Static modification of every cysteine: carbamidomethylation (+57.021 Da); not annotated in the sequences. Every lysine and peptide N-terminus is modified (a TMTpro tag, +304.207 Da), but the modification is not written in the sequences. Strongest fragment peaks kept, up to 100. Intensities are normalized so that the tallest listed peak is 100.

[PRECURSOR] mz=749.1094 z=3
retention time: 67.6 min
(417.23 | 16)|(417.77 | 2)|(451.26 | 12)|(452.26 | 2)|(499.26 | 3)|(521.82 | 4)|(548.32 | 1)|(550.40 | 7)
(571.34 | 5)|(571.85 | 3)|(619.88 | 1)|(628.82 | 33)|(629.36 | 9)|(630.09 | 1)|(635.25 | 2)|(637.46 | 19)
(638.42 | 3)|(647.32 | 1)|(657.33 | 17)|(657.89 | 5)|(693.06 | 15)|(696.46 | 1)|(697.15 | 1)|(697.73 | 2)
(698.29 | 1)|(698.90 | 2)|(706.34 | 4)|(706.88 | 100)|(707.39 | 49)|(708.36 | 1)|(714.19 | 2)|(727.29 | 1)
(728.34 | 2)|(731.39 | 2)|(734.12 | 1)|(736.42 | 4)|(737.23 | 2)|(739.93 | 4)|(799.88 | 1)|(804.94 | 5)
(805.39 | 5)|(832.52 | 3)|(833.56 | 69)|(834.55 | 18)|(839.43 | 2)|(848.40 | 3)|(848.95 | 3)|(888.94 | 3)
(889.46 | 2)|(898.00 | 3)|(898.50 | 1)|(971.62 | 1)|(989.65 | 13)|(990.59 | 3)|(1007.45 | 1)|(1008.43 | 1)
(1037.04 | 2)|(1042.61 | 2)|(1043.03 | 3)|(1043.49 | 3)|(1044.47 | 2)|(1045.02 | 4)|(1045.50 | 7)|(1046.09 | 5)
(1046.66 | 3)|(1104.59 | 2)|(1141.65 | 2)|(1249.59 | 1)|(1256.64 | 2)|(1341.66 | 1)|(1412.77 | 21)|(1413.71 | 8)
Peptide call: RGEPQGLVDGVPVSVK - 99%
Elemental formula: C87[13C]14H171N23[15N]4O29
Monoisotopic mass: 2244.3087 Da
Bond coverage: 9 of 15
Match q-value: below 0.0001
Source protein: Amidase (KY5_2970, A0A291Q8V3)
Residues: 65-80
Taxon: Streptomyces formicae
Residues the ladder does not order: R1-L7
Peak annotations: 451.26 y(1), 550.40 y(2), 637.46 y(3), 736.42 y(4), 833.56 y(5), 417.23 y(5)(2+), 989.65 y(7), 1042.61 b(7), 521.82 b(7)(2+), 1141.65 b(8), 571.34 b(8)(2+), 1256.64 b(9), 628.82 b(9)(2+), 657.33 b(10)(2+), 1412.77 b(11), 706.88 b(11)(2+), 804.94 b(13)(2+), 848.40 b(14)(2+), 898.00 b(15)(2+), 839.43 b(14)-H2O(2+), 452.26 y(1) 13C, 638.42 y(3) 13C, 737.23 y(4) 13C, 834.55 y(5) 13C, 990.59 y(7) 13C, 1413.71 b(11) 13C

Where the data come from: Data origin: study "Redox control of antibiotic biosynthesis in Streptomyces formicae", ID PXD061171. Organism(s): Streptomyces formicae. Experimental condition: material: whole-cell biomass; medium: SFM agar; time: 5 days growth. Proteins were cut into peptides with trypsin. Mass spectrometer Orbitrap Eclipse, fragmentation CID. Low-resolution MS/MS; allow 0.5 m/z on fragment masses.